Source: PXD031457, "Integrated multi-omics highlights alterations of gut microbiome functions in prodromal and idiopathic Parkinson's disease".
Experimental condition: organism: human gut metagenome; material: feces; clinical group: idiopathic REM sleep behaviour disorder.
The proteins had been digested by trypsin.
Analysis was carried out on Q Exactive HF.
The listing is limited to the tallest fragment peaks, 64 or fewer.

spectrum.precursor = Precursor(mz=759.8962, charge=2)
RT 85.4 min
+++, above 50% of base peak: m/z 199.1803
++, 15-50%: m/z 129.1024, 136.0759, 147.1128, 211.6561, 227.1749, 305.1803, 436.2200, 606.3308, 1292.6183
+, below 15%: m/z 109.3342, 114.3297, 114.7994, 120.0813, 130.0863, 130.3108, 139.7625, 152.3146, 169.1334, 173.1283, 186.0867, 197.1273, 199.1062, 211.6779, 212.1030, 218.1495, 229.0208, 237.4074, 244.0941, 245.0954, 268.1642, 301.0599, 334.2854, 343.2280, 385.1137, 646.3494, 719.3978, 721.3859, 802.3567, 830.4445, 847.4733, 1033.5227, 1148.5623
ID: LIGSDGEQLGIMSAK (almost certain, 99%)
Mods: none; Chemical formula: C64H111N17O23S; Bonds covered: 10 of 14; Measured neutral mass: 1517.778 Da; Residues whose order the peaks leave open: G3-S4, G6-E7, G10-I11
Fragment assignments:
y1-H2O	129.1024
y1-NH3	130.0863
y1	147.1128
a2	199.1803
y2	218.1495
b2	227.1749
y3	305.1803
y4	436.2200
y6	606.3308
y7	719.3978
y8-NH3	830.4445
y8	847.4733
y10	1033.5227
y11	1148.5623
y13	1292.6183